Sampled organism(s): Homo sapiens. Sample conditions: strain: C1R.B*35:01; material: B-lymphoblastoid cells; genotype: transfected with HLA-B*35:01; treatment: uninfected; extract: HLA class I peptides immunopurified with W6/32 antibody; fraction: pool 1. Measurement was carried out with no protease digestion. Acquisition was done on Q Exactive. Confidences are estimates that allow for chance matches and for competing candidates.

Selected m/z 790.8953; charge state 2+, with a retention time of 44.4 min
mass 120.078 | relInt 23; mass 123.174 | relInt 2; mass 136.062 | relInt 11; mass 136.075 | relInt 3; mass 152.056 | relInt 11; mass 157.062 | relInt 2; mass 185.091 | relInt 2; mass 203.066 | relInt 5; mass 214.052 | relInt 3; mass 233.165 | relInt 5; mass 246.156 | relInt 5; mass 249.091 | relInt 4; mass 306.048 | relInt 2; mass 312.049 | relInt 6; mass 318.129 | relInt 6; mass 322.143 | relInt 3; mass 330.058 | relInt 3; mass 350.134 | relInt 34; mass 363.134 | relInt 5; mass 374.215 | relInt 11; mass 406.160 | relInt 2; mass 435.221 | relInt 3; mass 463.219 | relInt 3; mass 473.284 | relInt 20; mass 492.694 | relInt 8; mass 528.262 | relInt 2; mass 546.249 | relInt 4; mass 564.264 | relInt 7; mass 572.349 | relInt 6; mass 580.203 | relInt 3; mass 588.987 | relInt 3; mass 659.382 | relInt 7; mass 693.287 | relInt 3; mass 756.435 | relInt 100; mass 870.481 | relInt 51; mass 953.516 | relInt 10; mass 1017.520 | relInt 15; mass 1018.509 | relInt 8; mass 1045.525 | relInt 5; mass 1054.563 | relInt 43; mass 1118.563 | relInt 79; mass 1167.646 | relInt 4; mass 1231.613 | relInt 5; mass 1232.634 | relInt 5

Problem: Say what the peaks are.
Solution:
246.156 → y2+
374.215 → y3+
473.284 → y4+
572.349 → y5+
659.382 → y6+
756.435 → y7+
870.481 → y8+
1017.520 → y9+
1118.563 → y10+
203.066 → b2+
350.134 → b3+
463.219 → b4+
564.264 → b5+
953.516 → y9-CH4SO+
1054.563 → y10-CH4SO+
1167.646 → y11-CH4SO+
546.249 → b5-H2O+
693.287 → b6-H2O+
322.143 → a3+
435.221 → a4+
185.091 → internal PS
249.091 → internal TM[Oxidation]
363.134 → internal TM[Oxidation]N

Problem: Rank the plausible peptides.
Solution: SDFITM[Oxidation]NPSVVQRA
Match confidence: very high